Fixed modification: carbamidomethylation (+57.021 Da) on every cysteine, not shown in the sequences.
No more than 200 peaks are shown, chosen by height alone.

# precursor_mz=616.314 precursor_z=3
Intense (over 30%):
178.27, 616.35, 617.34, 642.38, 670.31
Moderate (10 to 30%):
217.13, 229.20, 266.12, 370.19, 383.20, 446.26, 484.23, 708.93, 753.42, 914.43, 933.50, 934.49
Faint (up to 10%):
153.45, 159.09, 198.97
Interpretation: HQFAWPFYQPVDAIK (confidence 90%)
Calculated mass: 1845.9202 Da
Cleavages seen: 6 of 14
Neutral mass: 1845.920 Da
Residues whose order the peaks leave open: H1-Q2, F3-A4, P6-F7, Y8-Q9, P10-V11, D12-K15
Fragment assignments:
  159.09 W immonium
  266.12 b2+
  383.20 internal-PVDA
  446.26 y4+
  484.23 b4+
  642.38 y6+
  670.31 b5+
  753.42 y7-NH3+
  914.43 b7+
  933.50 y8+

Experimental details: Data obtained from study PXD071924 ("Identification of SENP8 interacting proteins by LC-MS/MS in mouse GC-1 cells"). Biological source: Mus musculus. The sample: strain: GC-1 spermatogonial cell line; material: cell lysate; extract: anti-Flag immunoprecipitation, in-gel digest. Protease for the digest: trypsin. The mass spectrometer used for acquisition was Orbitrap Fusion Lumos. Peaks come from MaxQuant's processed lists, in which most multiply charged fragments are given as 1+.